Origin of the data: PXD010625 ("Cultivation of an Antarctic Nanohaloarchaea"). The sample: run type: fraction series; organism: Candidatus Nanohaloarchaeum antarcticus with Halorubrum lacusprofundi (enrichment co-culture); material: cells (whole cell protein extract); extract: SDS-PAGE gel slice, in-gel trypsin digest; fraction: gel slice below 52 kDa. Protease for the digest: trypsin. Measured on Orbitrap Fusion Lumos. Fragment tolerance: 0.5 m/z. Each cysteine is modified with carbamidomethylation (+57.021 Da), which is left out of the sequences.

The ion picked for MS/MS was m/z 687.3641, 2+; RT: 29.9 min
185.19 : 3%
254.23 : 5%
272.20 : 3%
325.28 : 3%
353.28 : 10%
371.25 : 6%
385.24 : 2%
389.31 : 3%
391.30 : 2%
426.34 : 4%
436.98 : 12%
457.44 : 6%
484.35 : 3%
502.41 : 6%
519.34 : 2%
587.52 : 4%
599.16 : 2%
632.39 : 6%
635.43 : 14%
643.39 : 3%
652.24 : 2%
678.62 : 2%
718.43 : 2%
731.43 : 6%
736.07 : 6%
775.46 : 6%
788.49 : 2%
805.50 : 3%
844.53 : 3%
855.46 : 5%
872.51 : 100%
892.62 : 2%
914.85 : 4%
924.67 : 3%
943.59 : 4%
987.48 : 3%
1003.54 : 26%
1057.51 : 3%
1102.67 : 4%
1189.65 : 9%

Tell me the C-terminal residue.
Residue: arginine (R).

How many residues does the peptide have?
It contains 14 residues.

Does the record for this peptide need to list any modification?
No, none to report.

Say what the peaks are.
718.43 y7
775.46 y8 +G
872.51 y9 +P
436.98 y9 2+
1003.54 y10 +M
1102.67 y11 +V
1189.65 y12 +S
185.19 b2 +AL
272.20 b3 +S
371.25 b4 +V
643.39 y6-H2O
855.46 y9-NH3
254.23 b3-H2O
353.28 b4-H2O
484.35 b5-H2O

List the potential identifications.
ALSVMPGGVNSSVR
Confidence in the match: 99%

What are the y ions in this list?
y7, y8, y9, y10, y11 and y12.

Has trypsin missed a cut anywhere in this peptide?
Zero.

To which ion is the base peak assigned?
m/z 872.51: y9, the last 9 residues (PGGVNSSVR), charge 1+.

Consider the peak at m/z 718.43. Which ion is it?
The signal at m/z 718.43 corresponds to y7, namely the last 7 residues (GVNSSVR), charge 1+.